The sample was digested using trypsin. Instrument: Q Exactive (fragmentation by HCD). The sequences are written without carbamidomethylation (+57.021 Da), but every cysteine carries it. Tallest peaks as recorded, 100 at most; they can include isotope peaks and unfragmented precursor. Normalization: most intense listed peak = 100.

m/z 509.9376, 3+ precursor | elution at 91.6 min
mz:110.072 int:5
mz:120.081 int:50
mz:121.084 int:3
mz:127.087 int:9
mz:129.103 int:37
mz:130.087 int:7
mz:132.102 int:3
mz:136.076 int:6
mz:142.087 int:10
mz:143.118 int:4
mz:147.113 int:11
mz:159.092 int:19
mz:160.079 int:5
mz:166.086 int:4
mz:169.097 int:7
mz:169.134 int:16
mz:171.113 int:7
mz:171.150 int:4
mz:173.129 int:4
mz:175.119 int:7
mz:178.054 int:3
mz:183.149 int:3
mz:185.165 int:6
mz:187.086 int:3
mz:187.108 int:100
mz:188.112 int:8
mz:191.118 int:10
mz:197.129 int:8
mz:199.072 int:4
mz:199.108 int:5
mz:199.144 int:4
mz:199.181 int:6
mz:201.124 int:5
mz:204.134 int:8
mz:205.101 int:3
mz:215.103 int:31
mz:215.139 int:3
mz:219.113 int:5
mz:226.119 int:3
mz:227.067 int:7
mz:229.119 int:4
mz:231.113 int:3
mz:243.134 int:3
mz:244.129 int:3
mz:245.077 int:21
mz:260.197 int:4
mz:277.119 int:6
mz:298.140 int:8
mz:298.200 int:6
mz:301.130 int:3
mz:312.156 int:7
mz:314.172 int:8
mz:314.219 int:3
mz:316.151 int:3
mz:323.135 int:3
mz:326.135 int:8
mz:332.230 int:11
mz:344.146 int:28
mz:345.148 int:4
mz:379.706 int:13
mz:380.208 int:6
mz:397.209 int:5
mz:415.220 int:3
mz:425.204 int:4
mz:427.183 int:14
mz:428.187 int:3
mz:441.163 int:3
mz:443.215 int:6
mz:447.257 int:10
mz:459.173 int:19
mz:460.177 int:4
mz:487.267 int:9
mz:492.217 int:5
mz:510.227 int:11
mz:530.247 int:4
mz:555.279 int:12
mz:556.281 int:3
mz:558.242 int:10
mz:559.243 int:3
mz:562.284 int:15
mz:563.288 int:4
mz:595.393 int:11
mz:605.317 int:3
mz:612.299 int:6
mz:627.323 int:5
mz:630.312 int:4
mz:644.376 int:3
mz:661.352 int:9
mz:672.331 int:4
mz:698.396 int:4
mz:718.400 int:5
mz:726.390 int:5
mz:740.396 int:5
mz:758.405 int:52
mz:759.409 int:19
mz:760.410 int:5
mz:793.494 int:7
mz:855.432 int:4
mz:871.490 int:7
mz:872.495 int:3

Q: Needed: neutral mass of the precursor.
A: First m/z − 1.00728, then × 3: 1526.791 Da.

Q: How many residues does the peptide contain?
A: Length: 14 residues.

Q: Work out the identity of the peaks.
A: [(147.11, "y1"), (204.13, "y2"), (332.23, "y3"), (447.26, "y4"), (562.28, "y5"), (661.35, "y6"), (758.41, "y7"), (379.71, "y7 2+"), (871.49, "y8"), (215.10, "b2"), (344.15, "b3"), (459.17, "b4"), (558.24, "b5"), (129.10, "y1-H2O"), (130.09, "y1-NH3"), (314.22, "y3-H2O"), (740.40, "y7-H2O"), (326.14, "b3-H2O"), (441.16, "b4-H2O"), (187.11, "a2"), (316.15, "a3"), (530.25, "a5"), (169.13, "int(PV-CO)"), (171.15, "int(VV-CO)"), (197.13, "int(PV)"), (199.14, "int(VV)"), (201.12, "int(VE-CO)"), (227.07, "int(ED-H2O)"), (229.12, "int(VE)"), (244.13, "int(DK)"), (245.08, "int(ED)"), (312.16, "int(PVD)"), (314.17, "int(DVV)"), (427.18, "int(PVDD)"), (443.22, "int(VEDV)"), (555.28, "int(PVDDK)"), (612.30, "int(PVDDKG)"), (188.11, "a2 M+1"), (345.15, "b3 M+1"), (380.21, "y7 2+ M+1"), (428.19, "int(PVDD) M+1"), (460.18, "b4 M+1"), (556.28, "int(PVDDK) M+1"), (559.24, "b5 M+1"), (563.29, "y5 M+1"), (759.41, "y7 M+1"), (760.41, "y7 M+2"), (872.50, "y8 M+1")]

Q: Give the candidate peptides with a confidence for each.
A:
1) DVEDVVIPVDDKGK - 99%

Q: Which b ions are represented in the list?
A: b2, b3, b4 and b5.